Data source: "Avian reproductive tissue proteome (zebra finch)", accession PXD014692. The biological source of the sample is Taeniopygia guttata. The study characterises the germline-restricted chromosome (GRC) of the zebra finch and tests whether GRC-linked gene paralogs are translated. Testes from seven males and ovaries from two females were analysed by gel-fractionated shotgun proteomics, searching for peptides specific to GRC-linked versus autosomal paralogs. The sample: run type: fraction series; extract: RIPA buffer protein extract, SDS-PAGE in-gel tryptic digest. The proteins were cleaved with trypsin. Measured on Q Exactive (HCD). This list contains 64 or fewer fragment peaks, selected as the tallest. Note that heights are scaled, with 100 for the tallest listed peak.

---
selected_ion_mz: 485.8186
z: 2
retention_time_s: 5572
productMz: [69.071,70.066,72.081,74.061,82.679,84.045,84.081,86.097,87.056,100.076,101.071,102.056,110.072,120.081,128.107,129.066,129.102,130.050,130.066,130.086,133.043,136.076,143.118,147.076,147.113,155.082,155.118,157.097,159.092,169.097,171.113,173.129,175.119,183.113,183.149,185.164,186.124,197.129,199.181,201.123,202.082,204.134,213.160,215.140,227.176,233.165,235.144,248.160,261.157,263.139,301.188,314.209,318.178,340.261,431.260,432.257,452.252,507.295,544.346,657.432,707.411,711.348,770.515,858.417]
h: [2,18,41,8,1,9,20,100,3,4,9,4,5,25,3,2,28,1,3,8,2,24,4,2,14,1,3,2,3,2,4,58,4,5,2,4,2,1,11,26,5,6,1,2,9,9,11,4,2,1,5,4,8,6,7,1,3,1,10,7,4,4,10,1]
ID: VTLIGRRR, probability 0.95
Mods: none | Chemical formula: C41H79N17O10 | Error: +3.2 ppm | Share of listed intensity explained: 52% | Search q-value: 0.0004 | Neutral mass: 969.623 Da | Order taken from the database: V1-T2, G5-R7
Peak annotations: [(72.081, "immonium V"), (74.061, "immonium T"), (86.097, "immonium L/I"), (143.118, "int. IG-CO"), (171.113, "int. IG"), (173.129, "a2"), (175.119, "y1"), (183.113, "b2-H2O"), (197.129, "int. TL-H2O"), (199.181, "int. LI-CO"), (201.123, "b2"), (215.140, "int. TL"), (227.176, "int. LI"), (314.209, "b3"), (544.346, "y4"), (657.432, "y5"), (770.515, "y6")]